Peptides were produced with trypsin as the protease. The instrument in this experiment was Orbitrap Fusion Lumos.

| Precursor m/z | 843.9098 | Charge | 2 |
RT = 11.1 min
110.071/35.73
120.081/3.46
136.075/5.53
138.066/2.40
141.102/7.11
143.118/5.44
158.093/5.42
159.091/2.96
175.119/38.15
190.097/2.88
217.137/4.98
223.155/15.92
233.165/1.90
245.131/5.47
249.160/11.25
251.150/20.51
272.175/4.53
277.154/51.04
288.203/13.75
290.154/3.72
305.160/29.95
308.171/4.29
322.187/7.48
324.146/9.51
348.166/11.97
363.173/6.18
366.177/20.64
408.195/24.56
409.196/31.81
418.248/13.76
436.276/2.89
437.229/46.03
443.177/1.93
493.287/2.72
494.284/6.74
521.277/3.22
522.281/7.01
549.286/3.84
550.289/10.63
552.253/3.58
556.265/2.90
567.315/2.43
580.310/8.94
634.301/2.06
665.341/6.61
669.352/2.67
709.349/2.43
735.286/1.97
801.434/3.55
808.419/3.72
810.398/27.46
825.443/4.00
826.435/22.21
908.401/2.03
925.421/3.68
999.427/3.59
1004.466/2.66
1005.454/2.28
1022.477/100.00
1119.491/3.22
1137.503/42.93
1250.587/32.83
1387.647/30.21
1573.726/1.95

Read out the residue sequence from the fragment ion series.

The precursor's neutral mass is 1685.805 Da, given m/z 843.9098 and charge 2+.

Reading from the C-terminal end, the y series starts at water plus a proton (19.018):
y1 175.119: +156.101 = R
y2 288.203: +113.084 = L/I
y4 580.310: +292.107 = perhaps E + Y (order unknown)
y5 709.349: +129.039 = E
y6 810.398: +101.049 = T
y7 925.421: +115.023 = D
y8 1022.477: +97.056 = P
y9 1137.503: +115.026 = D
y10 1250.587: +113.084 = L/I
y11 1387.647: +137.060 = H
y12 1573.726: +186.079 = W
End of the y ladder to MH+: 113.09 = L/I

b ladder, read from the N-terminal end, beginning with a proton (1.007):
b 437.229: +436.222 = a gap (residues unknown)
b 665.341: +228.112 = perhaps D + L/I, or E + V, or M + P (order unknown)

So far the sequence reads LWHLDPDTE{292.107}LR, with masses in place of the unread parts. Leu and Ile weigh the same, so both are written L.

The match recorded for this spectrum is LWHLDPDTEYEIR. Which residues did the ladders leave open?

The gap of 292.107 is YE, calculated 292.106.
Total: 1685.805 Da calculated, 1685.805 Da from the precursor.

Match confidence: very strong
Identified fragments: imm(H) at 110.07; imm(Y) at 136.08; y1-NH3 at 158.09; imm(W) at 159.09; y1 at 175.12; internal HL-CO at 223.16; internal HL at 251.15; a2 at 272.18; y2 at 288.20; internal WH at 324.15; internal HLD at 366.18; b3 at 437.23; internal PDTE at 443.18; internal WHLD at 552.25; y4 at 580.31; b5 at 665.34; y5 at 709.35; internal PDTEYE at 735.29; y6 at 810.40; y7-NH3 at 908.40; y7 at 925.42; y8-H2O at 1004.47; y8-NH3 at 1005.45; y8 at 1022.48; y9-H2O at 1119.49; y9 at 1137.50; y10 at 1250.59; y11 at 1387.65; y12 at 1573.73